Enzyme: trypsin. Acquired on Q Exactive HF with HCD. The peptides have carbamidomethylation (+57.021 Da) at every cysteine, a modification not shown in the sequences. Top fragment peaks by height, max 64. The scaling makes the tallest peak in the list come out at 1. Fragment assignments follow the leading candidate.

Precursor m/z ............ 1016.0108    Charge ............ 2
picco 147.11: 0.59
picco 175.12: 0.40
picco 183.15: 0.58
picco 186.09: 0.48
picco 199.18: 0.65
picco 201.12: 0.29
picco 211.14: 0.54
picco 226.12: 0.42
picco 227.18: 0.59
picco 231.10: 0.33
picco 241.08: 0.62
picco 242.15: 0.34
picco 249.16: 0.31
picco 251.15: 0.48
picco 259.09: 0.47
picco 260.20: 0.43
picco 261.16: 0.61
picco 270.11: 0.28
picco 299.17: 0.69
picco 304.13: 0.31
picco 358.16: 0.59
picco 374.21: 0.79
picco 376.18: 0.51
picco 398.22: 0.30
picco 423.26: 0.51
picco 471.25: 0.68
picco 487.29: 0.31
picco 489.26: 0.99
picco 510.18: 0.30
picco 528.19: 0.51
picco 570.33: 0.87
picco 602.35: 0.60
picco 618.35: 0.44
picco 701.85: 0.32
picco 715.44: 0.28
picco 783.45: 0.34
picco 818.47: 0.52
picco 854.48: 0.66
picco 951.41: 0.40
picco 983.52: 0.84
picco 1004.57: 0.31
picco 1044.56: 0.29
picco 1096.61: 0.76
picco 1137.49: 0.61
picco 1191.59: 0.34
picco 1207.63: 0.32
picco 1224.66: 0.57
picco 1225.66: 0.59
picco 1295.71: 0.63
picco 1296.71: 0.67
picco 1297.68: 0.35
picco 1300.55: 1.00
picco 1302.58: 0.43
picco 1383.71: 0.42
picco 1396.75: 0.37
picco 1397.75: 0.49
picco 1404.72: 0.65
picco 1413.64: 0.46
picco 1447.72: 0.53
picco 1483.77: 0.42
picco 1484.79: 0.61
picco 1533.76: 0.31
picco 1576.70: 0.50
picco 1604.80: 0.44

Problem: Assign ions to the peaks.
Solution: y1 +K 147.11; y2 +N 261.16; y3 +D 376.18; y4 +L 489.26; y5 +I 602.35; y6 +L 715.44; y9 +EEA 1044.56; y10 +M[Oxidation] 1191.59; y13 +GAQ 1447.72; b2 +IL 227.18; b4 +ED 471.25; y13-CH4SO 1383.71; a2 199.18; internal-LGA 242.15; internal-LED 358.16

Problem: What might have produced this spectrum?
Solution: ILEDLGAQM[Oxidation]EEALILDNK
P(correct): 0.90
Probable co-eluting peptide: NALQAEGDDLSVSLETLQK (2+), giving b2 186.09; b3 299.17; y5 618.35; y13 1404.72; y14 1533.76; y15 1604.80